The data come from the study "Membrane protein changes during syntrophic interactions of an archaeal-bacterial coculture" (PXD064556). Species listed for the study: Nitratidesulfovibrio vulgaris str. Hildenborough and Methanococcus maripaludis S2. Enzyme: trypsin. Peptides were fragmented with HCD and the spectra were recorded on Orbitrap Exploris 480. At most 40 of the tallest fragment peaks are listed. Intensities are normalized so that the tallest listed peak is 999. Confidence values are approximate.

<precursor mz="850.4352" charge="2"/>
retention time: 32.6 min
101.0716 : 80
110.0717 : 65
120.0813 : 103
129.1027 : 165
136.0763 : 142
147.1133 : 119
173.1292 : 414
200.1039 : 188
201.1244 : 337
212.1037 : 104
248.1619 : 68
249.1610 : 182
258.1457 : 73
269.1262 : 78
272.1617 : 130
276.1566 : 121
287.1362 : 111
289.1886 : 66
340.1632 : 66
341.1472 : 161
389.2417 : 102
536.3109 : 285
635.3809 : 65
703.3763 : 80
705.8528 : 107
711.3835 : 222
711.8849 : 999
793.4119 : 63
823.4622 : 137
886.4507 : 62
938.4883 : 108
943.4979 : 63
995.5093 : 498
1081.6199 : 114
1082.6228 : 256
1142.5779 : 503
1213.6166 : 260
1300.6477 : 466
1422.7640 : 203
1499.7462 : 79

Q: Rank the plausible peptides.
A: SIAQSAFGDSTVFIEK (almost certain)

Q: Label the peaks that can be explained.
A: 147.1133 [y1+], 276.1566 [y2+], 389.2417 [y3+], 536.3109 [y4+], 635.3809 [y5+], 823.4622 [y7+], 938.4883 [y8+], 995.5093 [y9+], 1142.5779 [y10+], 1213.6166 [y11+], 1300.6477 [y12+], 1499.7462 [y14+], 201.1244 [b2+], 272.1617 [b3+], 129.1027 [y1-H2O+], 258.1457 [y2-H2O+], 705.8528 [y13-H2O++], 173.1292 [a2+], 200.1039 [internal AQ], 269.1262 [internal AQS-H2O], 287.1362 [internal AQS], 101.0716 [imm Q], 120.0813 [imm F]